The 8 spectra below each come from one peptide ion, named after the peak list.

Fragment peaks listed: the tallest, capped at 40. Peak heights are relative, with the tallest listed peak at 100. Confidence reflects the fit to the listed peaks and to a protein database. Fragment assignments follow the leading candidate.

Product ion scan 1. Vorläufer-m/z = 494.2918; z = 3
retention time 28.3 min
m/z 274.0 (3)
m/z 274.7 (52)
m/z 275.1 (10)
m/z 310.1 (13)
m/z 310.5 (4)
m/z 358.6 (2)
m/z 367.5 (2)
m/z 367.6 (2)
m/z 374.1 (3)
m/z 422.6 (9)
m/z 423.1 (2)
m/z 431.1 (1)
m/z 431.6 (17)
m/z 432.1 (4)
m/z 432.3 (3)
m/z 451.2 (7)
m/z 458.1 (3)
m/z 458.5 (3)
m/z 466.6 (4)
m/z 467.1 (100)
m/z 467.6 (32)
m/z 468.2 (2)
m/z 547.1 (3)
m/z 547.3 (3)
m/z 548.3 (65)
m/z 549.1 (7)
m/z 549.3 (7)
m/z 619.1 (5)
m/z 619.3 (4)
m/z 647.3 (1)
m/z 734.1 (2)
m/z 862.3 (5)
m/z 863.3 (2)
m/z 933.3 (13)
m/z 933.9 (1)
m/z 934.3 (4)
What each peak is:
451.2,y1
548.3,y2
274.7,y2 2+
310.1,y3 2+
374.1,y4 2+
647.3,b3
734.1,b4
862.3,b5
431.6,b5 2+
933.3,b6
467.1,b6 2+
358.6,b4-H2O 2+
422.6,b5-H2O 2+
458.1,b6-H2O 2+
549.1,y2 isotope
863.3,b5 isotope
Candidate sequences: {"[TMTpro]-LNDSQAPK[TMTpro]": "very strong, 99%"}
Modified residues: a TMTpro tag on the N-terminus and a TMTpro tag on K8
Molecular formula: C52[13C]14H111N13[15N]4O20
Species: Staphylococcus aureus

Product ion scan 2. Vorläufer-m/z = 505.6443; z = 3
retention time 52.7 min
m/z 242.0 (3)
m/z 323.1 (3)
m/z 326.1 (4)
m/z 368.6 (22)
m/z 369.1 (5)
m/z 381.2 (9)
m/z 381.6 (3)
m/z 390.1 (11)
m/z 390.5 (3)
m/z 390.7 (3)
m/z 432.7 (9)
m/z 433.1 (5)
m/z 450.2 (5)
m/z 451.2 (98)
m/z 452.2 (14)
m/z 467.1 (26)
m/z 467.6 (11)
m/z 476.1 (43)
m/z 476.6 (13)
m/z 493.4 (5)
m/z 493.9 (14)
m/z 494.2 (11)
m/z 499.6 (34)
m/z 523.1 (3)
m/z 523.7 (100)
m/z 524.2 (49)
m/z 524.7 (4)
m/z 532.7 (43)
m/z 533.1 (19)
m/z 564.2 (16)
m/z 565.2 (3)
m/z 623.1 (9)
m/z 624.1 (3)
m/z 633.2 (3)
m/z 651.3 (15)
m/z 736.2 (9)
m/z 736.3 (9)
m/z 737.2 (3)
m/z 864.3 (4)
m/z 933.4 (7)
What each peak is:
451.2,y1
564.2,y2
651.3,y3
326.1,y3 2+
390.1,y4 2+
623.1,b3
736.2,b4
368.6,b4 2+
864.3,b5
432.7,b5 2+
476.6,b6 2+
532.7,b7 2+
633.2,y3-H2O
381.2,y4-H2O 2+
933.4,b6-H2O
467.1,b6-H2O 2+
523.7,b7-H2O 2+
499.6,precursor-H2O 3+
452.2,y1 isotope
565.2,y2 isotope
624.1,b3 isotope
Candidate sequences: {"[TMTpro]-NGFIQSLK[TMTpro]": "very strong, 99%"}
Modified residues: a TMTpro tag on the N-terminus and a TMTpro tag on K8
Molecular formula: C57[13C]14H117N13[15N]4O18
Species: Staphylococcus aureus

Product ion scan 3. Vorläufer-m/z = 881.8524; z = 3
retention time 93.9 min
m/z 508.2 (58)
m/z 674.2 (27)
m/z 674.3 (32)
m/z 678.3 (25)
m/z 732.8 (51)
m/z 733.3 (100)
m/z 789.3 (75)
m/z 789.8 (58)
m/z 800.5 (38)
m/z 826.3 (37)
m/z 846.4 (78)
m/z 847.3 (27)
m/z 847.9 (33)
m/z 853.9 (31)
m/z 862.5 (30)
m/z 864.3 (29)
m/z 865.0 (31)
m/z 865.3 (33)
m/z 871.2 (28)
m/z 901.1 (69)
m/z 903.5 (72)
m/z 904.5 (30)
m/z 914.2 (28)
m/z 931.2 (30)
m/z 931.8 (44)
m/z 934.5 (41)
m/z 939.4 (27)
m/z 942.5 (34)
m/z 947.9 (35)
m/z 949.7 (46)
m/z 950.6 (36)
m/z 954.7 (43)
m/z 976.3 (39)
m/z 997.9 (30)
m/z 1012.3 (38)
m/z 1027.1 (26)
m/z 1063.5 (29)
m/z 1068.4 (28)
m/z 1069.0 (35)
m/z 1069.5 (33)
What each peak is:
508.2,y2
678.3,y4
846.4,y6
903.5,y7
865.3,y14 2+
733.3,b11 2+
789.3,b12 2+
871.2,b13 2+
947.9,b15 2+
1012.3,b17 2+
1069.0,b18 2+
674.2,b10-H2O 2+
847.3,y6 isotope
904.5,y7 isotope
Candidate sequences: {"[TMTpro]-VLPGPFSYTVVLYGPAGLGK[TMTpro]": "strong, 90%"}
Modified residues: a TMTpro tag on the N-terminus and a TMTpro tag on K20
Molecular formula: C115[13C]14H201N23[15N]4O31
Species: Homo sapiens

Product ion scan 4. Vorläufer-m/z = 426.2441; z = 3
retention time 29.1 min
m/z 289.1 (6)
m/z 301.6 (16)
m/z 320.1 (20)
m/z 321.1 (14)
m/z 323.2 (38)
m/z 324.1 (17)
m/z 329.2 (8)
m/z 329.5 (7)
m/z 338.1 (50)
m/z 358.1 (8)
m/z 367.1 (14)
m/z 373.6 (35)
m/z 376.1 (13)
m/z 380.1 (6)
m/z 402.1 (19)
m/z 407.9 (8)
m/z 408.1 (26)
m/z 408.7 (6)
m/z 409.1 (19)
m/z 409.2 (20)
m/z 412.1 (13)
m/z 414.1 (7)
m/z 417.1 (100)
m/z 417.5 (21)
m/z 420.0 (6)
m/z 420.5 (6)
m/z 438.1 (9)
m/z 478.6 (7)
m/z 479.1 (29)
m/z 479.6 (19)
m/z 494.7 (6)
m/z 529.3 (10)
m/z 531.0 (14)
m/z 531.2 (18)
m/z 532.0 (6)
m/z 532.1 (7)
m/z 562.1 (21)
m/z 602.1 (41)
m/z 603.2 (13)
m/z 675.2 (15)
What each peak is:
289.1,y2
402.1,y3
531.2,y4
602.1,y5
301.6,y5 2+
358.1,y6 2+
562.1,b2
675.2,b3
338.1,b3 2+
373.6,b4 2+
438.1,b5 2+
494.7,b6 2+
603.2,y5 isotope
Candidate sequences: {"[TMTpro]-QEIAEINR": "very strong, 99%"}
Modified residues: a TMTpro tag on the N-terminus
Molecular formula: C48[13C]7H94N14[15N]2O18

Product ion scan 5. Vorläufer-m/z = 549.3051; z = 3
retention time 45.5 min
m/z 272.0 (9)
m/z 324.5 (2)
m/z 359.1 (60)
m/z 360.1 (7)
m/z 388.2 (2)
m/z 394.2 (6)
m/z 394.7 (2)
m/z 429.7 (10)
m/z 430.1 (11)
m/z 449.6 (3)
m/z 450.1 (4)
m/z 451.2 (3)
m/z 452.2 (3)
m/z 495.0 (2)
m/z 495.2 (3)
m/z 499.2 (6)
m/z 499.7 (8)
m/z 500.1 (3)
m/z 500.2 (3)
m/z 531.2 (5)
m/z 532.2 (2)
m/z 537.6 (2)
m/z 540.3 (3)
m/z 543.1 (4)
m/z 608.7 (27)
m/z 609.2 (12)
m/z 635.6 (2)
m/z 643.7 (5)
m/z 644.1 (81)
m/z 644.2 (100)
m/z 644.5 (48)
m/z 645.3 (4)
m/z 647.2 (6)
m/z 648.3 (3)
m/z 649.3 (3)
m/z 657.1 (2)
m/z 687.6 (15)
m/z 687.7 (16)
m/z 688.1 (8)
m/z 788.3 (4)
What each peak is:
272.0,y2
359.1,y3
430.1,y4
657.1,y6
788.3,y7
394.7,y7 2+
429.7,b7 2+
495.2,b8 2+
608.7,b10 2+
644.2,b11 2+
687.7,b12 2+
360.1,y3 isotope
Candidate sequences: {"[TMTpro]-TPAAAAAMNLASPR": "strong, 90%"}
Modified residues: a TMTpro tag on the N-terminus
Molecular formula: C64[13C]7H121N19[15N]2O21S
Species: Homo sapiens

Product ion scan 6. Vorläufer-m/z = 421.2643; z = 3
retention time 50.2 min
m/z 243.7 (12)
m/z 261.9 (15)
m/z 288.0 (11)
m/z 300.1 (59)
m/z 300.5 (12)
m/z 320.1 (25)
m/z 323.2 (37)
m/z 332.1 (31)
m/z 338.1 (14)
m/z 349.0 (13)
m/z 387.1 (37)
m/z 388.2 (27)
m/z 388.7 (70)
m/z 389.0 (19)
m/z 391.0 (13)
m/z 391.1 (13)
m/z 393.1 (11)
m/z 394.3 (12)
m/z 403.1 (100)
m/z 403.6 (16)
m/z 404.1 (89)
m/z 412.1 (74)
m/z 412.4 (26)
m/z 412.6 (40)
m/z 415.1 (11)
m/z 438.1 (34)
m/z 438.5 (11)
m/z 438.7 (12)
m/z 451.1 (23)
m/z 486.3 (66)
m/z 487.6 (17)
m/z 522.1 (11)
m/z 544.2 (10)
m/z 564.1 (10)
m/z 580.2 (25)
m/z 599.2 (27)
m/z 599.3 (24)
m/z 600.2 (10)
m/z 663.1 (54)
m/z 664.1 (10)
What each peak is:
288.0,y2
387.1,y3
486.3,y4
243.7,y4 2+
599.3,y5
300.1,y5 2+
393.1,y7 2+
451.1,y8 2+
663.1,b4
332.1,b4 2+
388.7,b5 2+
438.1,b6 2+
487.6,b7 2+
544.2,b8 2+
323.2,b4-H2O 2+
600.2,y5 isotope
664.1,b4 isotope
Candidate sequences: {"[TMTpro]-GDSVIVVLR": "very strong, 99%"}
Modified residues: a TMTpro tag on the N-terminus
Molecular formula: C50[13C]7H101N13[15N]2O16
Species: Homo sapiens

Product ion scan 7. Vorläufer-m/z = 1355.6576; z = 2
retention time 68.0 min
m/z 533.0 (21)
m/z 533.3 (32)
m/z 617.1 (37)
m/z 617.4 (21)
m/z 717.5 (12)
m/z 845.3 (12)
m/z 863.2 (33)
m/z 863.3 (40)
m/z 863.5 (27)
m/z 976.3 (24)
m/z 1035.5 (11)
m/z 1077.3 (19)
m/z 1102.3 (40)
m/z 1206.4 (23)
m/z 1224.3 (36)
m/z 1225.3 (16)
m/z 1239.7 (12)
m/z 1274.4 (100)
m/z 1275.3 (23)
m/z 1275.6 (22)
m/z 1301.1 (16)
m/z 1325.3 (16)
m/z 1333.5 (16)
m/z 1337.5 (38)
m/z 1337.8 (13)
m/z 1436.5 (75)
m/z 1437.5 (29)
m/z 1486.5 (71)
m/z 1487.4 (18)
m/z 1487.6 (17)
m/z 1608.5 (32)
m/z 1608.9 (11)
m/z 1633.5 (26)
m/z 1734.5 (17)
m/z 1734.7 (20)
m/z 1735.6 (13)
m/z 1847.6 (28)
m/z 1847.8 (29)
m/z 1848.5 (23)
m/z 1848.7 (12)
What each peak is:
617.1,y7
1102.3,y11
1274.4,y13
1486.5,y15
1633.5,y16
1734.7,y17
1847.8,y18
533.3,b2
863.3,b6
976.3,b7
1077.3,b8
1224.3,b9
1436.5,b11
1608.5,b13
1206.4,b9-H2O
845.3,y9 or b6-H2O
1225.3,b9 isotope
1275.3,y13 isotope
1437.5,b11 isotope
1487.4,y15 isotope
1735.6,y17 isotope
Candidate sequences: {"[TMTpro]-LDGGTDITFPDGDQELDLGSAGGR": "strong, 90%"}
Modified residues: a TMTpro tag on the N-terminus
Molecular formula: C108[13C]7H181N29[15N]2O44
Species: Homo sapiens

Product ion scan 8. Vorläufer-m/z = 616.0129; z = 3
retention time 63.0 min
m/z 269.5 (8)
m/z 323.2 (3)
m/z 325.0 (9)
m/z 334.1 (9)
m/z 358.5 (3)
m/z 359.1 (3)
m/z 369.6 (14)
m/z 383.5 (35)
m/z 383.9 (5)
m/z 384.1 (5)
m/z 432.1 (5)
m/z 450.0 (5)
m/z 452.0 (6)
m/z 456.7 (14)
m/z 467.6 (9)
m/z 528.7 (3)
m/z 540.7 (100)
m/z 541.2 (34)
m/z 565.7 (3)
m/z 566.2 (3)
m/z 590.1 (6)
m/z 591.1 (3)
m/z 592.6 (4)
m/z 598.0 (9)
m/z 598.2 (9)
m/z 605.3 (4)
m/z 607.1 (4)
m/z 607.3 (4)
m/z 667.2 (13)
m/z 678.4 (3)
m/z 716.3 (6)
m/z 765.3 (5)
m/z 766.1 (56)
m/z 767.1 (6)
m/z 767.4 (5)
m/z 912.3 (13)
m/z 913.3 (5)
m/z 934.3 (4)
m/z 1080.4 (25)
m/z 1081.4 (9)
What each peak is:
716.3,y6
358.5,y6 2+
912.3,y8
456.7,y8 2+
1080.4,y10
540.7,y10 2+
590.1,y11 2+
452.0,b1
667.2,b3
334.1,b3 2+
766.1,b4
383.5,b4 2+
934.3,b6
467.6,b6 2+
565.7,b8 2+
605.3,b9-H2O 2+
767.1,b4 isotope
913.3,y8 isotope
1081.4,y10 isotope
Candidate sequences: {"[TMTpro]-M[Oxidation]SQVPAPVPLMSLR": "strong, 90%"}
Modified residues: a TMTpro tag on the N-terminus and oxidation on M1
Molecular formula: C75[13C]7H141N19[15N]2O22S2
Species: Homo sapiens

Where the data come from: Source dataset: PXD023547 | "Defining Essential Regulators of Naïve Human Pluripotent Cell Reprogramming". Sample: Homo sapiens. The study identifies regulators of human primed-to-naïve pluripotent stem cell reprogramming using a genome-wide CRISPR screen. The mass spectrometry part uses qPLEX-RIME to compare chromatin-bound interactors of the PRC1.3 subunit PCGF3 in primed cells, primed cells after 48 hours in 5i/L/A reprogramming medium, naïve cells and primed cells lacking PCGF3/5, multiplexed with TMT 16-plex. The sample: material: pluripotent stem cell chromatin; extract: anti-PCGF3+5 chromatin immunoprecipitation (RIME). Cleavage enzyme: trypsin. The fragmentation method was CID, and the measurements were made on Orbitrap Fusion Lumos. MS2 resolution: low (0.5 m/z tolerance).